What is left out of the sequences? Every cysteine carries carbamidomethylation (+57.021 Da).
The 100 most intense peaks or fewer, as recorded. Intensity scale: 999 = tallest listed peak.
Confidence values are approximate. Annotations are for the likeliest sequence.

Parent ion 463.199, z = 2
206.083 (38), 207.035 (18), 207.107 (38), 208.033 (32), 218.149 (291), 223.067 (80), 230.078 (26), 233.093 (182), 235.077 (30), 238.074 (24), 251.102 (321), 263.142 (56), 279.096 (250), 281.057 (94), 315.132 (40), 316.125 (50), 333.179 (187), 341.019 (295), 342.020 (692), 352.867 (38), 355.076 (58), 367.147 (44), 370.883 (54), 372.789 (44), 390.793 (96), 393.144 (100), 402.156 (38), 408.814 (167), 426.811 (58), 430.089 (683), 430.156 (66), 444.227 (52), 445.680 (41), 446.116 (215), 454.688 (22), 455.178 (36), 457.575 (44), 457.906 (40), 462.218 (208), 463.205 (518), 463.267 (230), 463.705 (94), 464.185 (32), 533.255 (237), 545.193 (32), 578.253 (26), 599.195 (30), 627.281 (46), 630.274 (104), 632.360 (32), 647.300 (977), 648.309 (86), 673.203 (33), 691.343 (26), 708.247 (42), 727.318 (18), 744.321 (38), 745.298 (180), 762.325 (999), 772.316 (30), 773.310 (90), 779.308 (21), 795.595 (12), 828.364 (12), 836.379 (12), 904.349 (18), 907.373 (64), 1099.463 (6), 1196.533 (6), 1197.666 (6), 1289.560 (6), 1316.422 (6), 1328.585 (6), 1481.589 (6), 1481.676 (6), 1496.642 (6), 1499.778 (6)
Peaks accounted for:
* 218.15 = y(2) +AK
* 333.18 = y(3) +D
* 533.26 = y(5) +AE
* 647.30 = y(6) +N
* 762.33 = y(7) +D
* 279.10 = b(2) +YD
* 393.14 = b(3) +N
* 708.25 = b(6) +AED
* 630.27 = y(6)-NH3
* 744.32 = y(7)-H2O
* 745.30 = y(7)-NH3
* 251.10 = a(2)
* 454.69 = precursor-NH3^2
* 230.08 = int DN
* 315.13 = int NAE
* 430.16 = int DNAE
* 648.31 = y(6) 13C
Possible peptides:
  YDNAEDAK: firm, 99%
PTMs: none
Explained intensity: 44%
Bonds covered: 5 of 7
Measured neutral mass: 924.383 Da
Residues whose order the peaks leave open: A4-E5, A7-K8

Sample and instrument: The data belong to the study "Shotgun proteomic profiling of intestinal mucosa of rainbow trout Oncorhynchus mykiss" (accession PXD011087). The sample was obtained from Oncorhynchus mykiss. Sample conditions: material: posterior intestinal mucosa; treatment: mock exposure (sterile tryptic soya broth); time: 3 days post exposure; extract: FASP tryptic digest. Peptides were generated by digestion with trypsin. Note that the instrument was TripleTOF 5600.